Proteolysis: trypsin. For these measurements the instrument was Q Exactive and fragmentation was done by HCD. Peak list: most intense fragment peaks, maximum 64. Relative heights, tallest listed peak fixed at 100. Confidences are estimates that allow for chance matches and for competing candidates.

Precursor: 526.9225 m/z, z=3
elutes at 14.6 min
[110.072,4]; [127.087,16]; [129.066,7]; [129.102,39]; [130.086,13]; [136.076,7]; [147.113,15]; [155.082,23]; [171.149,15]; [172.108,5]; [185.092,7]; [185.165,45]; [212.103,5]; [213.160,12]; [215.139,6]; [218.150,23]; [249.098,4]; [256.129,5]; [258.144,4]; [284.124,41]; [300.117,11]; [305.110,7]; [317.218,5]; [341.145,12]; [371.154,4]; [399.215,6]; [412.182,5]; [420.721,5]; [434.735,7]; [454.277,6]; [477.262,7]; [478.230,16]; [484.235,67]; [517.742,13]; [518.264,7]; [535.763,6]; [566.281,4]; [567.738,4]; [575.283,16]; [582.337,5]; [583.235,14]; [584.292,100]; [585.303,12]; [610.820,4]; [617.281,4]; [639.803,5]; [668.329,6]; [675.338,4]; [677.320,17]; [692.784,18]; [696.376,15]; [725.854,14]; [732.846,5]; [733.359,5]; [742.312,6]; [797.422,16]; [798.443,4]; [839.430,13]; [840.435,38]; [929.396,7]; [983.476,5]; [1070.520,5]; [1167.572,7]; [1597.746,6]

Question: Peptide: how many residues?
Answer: Residues: 16.

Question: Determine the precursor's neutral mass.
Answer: The value is 1577.746 Da, the product of (m/z − 1.00728) and 3.

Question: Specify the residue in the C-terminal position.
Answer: K = lysine.

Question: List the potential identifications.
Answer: AGPGEPSDATNQHVAK (99%)

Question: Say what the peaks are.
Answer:
| m/z | ion |
|---|---|
| 110.072 | H immonium |
| 129.066 | b2 |
| 129.102 | y1-H2O |
| 130.086 | y1-NH3 |
| 147.113 | y1 |
| 212.103 | internal-GPG |
| 218.150 | y2 |
| 284.124 | internal-PGE |
| 300.117 | internal-PSD |
| 317.218 | y3 |
| 341.145 | internal-GPGE |
| 371.154 | internal-GEPS |
| 399.215 | y7^2 |
| 412.182 | b5 |
| 434.735 | y8^2 |
| 454.277 | y4 |
| 484.235 | y14^3 |
| 535.763 | y10^2 |
| 575.283 | y11-H2O^2 |
| 582.337 | y5 |
| 583.235 | internal-PGEPSD |
| 584.292 | y11^2 |
| 639.803 | y12-H2O^2 |
| 677.320 | y13^2 |
| 696.376 | y6 |
| 725.854 | y14^2 |
| 797.422 | y7 |
| 983.476 | y9 |
| 1070.520 | y10 |
| 1167.572 | y11 |